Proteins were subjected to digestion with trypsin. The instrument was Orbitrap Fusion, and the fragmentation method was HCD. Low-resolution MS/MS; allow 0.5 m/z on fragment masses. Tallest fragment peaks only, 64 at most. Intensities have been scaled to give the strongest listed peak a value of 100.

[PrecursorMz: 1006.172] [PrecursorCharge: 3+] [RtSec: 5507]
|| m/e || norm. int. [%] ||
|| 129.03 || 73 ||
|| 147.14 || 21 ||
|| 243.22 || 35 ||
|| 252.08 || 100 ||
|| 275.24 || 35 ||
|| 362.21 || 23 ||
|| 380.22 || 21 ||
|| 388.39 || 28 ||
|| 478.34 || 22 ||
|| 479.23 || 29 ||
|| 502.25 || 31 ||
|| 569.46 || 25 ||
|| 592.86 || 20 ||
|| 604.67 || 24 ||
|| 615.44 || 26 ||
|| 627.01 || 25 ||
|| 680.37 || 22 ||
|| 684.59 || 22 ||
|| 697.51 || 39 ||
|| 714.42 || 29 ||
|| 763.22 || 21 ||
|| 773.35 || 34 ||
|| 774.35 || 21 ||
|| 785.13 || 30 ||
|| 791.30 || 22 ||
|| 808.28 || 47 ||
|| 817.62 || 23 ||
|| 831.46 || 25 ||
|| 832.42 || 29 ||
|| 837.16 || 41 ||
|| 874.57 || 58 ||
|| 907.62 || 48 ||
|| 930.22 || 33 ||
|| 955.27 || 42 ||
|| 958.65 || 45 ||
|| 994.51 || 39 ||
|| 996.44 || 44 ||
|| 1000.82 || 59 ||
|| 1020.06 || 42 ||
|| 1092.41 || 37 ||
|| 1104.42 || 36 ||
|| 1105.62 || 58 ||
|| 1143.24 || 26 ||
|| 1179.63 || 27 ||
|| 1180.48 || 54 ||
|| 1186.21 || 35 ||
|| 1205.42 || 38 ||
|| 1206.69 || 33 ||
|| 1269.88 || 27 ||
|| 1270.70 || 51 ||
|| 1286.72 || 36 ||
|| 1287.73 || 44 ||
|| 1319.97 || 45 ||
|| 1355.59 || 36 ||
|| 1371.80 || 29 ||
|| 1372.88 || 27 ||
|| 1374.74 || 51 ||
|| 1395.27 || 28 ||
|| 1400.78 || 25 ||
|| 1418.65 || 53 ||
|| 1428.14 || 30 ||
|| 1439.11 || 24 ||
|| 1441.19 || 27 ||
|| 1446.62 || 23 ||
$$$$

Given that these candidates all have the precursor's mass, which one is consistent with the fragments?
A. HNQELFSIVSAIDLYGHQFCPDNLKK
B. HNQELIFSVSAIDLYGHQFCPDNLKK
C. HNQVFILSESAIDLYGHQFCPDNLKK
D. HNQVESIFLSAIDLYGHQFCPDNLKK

D. b and y ions matched in the spectrum: 12 for A, 12 for B, 14 for C and 18 for D.

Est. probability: 0.99
Ions assigned: 147.14 y1 | 275.24 y2 | 388.39 y3 | 502.25 y4 | 714.42 y6 | 1092.41 y9 | 1286.72 y11 | 1205.42 y21²⁺ | 1269.88 y22²⁺ | 252.08 b2 | 380.22 b3 | 479.23 b4 | 808.28 b7 | 955.27 b8 | 478.34 b8²⁺ | 1371.80 b24²⁺ | 129.03 y1-H2O | 362.21 b3-H2O | 791.30 b7-NH3 | 1143.24 b20-H2O²⁺ | 615.44 y10²⁺ or y16-H2O³⁺